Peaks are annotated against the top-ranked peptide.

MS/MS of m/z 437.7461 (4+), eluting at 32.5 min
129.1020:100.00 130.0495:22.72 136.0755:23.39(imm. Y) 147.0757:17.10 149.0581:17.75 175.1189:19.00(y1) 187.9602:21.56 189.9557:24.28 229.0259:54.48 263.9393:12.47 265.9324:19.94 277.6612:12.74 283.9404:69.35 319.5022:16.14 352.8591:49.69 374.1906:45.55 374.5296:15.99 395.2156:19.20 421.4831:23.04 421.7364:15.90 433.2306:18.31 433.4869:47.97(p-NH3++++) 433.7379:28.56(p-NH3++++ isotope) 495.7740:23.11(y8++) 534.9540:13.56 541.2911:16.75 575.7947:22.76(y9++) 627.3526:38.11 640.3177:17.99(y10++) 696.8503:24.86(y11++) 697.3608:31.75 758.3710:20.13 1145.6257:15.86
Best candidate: KVKLEC(cam)NPTARIYR
P(correct): 90%
Elemental formula: C76H130N24O21S; Theoretical neutral mass: 1746.9563 Da; Mass error: -0.6 ppm; Matched intensity: 23%; Backbone bonds with an ion: 5 of 13; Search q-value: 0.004; Species: Homo sapiens; Measured neutral mass: 1746.955 Da

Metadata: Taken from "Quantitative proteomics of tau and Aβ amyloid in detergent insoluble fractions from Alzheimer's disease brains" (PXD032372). The specimen is from Homo sapiens. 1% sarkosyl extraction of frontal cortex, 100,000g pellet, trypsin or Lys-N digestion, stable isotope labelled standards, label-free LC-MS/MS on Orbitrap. Experimental condition: material: frontal cortex; clinical group: Alzheimer's disease. Proteolysis was carried out with Lys-N. Peptides were fragmented with HCD and the spectra were recorded on Orbitrap Eclipse.